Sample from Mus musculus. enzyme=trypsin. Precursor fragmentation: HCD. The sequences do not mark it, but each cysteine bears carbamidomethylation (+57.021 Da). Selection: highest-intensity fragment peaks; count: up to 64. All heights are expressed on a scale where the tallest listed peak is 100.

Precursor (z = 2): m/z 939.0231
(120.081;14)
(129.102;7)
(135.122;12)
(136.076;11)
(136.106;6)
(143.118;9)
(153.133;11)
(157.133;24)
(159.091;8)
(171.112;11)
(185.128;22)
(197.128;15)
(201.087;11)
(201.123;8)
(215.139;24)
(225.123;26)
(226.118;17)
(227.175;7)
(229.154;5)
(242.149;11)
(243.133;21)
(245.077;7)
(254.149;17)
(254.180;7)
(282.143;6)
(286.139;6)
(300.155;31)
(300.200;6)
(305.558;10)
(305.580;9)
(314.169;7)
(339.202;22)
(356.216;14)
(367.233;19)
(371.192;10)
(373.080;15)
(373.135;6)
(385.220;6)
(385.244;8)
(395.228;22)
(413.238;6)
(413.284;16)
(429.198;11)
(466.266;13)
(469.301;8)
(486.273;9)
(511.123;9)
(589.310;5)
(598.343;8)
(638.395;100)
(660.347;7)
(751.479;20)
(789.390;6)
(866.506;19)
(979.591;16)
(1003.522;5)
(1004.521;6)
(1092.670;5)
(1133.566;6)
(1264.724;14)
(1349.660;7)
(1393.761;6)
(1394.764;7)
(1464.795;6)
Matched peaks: 153.133 [y1 +K(+6)]; 300.200 [y2 +F]; 413.284 [y3 +L]; 638.395 [y5 +PQ]; 751.479 [y6 +I]; 866.506 [y7 +D]; 979.591 [y8 +I]; 1092.670 [y9 +I]; 1264.724 [y11 +GD]; 1393.761 [y12 +E]; 1464.795 [y13 +A]; 243.133 [b2 +EL]; 300.155 [b3 +G]; 413.238 [b4 +L]; 135.122 [y1-18]; 136.106 [y1-17]; 225.123 [b2-18]; 282.143 [b3-18]; 395.228 [b4-18]; 466.266 [b5-18]; 215.139 [a2]; 385.244 [a4]; 143.118 [internal LG-28]; 157.133 [internal LA-28]; 171.112 [internal LG]; 185.128 [internal LA]; 201.087 [internal AE]; 226.118 [internal PQ]; 227.175 [internal II]; 242.149 [internal QL]; 286.139 [internal GDI]; 314.169 [internal LAE]; 339.202 [internal IPQ]; 371.192 [internal GLAE]; 373.135 [internal AEGD]; 486.273 [internal PQLF]; 120.081 [imm F]; 1394.764 [y12 iso1]
Matches:
- ELGLAEGDIIDIPQLFK(+6) | 99%
Formula: C80[13C]6H139N19O27; Explained intensity: 71%; Cleavages seen: 13 of 16; Precursor neutral mass: 1876.032 Da